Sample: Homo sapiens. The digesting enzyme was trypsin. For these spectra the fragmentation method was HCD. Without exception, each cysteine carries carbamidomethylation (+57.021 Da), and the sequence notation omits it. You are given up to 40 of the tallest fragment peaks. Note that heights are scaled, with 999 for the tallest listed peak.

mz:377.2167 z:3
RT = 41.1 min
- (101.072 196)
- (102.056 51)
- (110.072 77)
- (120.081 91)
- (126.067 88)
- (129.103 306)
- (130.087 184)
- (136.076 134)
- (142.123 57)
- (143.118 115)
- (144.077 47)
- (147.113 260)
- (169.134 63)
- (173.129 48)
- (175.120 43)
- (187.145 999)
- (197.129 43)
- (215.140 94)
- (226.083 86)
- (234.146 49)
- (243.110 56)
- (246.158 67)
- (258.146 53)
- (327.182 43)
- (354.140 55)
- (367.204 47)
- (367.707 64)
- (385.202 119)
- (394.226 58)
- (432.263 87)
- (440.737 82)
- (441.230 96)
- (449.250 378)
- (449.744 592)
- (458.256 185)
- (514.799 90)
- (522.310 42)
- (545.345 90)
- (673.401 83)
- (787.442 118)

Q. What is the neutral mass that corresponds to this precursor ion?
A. The value is 1128.628 Da, the product of (m/z − 1.00728) and 3.

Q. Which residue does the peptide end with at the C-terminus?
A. Lysine [K].

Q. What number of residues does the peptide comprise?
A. Residue count: 9.

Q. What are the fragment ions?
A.
- 147.113: y1 +K
- 545.345: y4 +LRE
- 673.401: y5 +Q
- 787.442: y6 +N
- 394.226: y6(2+)
- 458.256: y7(2+) +Q
- 514.799: y8(2+) +I
- 215.140: b2 +TI
- 129.103: y1-H2O
- 130.087: y1-NH3
- 258.146: y2-H2O
- 449.250: y7-H2O(2+)
- 449.744: y7-NH3(2+)
- 197.129: b2-H2O
- 187.145: a2
- 243.110: int QN
- 101.072: imm(Q)
- 102.056: imm(E)

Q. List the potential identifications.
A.
1. TIQNQLREK 99%

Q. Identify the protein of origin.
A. Integrin alpha-M (ITGAM, P11215), residues 323 to 331.

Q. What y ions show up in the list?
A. y1, y4, y5, y6, y7 and y8.